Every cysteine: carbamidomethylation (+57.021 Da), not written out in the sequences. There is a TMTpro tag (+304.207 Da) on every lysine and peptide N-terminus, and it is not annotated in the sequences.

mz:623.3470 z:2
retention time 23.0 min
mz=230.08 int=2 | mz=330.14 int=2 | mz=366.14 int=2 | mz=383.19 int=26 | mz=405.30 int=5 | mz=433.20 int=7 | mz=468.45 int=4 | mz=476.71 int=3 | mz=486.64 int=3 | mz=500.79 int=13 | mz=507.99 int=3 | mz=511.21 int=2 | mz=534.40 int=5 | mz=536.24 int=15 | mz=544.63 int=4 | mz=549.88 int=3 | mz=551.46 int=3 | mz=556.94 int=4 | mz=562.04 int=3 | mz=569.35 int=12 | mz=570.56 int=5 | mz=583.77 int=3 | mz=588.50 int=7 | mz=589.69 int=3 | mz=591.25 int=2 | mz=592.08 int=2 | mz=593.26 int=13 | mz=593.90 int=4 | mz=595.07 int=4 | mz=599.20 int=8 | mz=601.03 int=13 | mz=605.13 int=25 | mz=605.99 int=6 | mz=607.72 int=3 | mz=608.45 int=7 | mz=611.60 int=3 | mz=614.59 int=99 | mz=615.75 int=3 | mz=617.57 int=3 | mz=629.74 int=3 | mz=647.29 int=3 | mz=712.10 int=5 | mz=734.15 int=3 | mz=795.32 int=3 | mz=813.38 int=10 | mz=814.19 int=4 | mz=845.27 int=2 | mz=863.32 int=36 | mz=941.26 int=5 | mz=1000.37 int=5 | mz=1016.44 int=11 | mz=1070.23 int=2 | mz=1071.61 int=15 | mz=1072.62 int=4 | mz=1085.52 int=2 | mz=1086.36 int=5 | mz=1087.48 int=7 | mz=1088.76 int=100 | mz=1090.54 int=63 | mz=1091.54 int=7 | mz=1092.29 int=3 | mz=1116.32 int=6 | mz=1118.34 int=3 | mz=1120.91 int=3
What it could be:
#1 QTLSEHAR	0.99
Chemical formula: C46[13C]7H89N15[15N]2O17
Monoisotopic mass: 1244.6798 Da
Matched intensity: 41%
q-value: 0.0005
Source protein: Atypical kinase COQ8A, mitochondrial (COQ8A, Q8NI60)
Taxon: Homo sapiens
Order not shown by the fragments: S4-E5
Fragment assignments:
precursor-H2O++ 614.59
b5 863.32
y3 383.19
b7 1071.61
b7++ 536.24
b6++ 500.79
y7 813.38
y5 599.20
b1 433.20
b2 534.40
a1 405.30
b6 1000.37
y7 13C 814.19
b7 13C 1072.62
b3 647.29
y7-H2O 795.32
y3-NH3 366.14

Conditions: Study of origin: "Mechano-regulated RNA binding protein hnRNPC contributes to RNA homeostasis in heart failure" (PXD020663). organism=Homo sapiens. The proteins had been digested by trypsin. Fragmentation was carried out by CID, with Orbitrap Fusion Lumos as the instrument. Fragment m/z values are accurate only to about 0.5.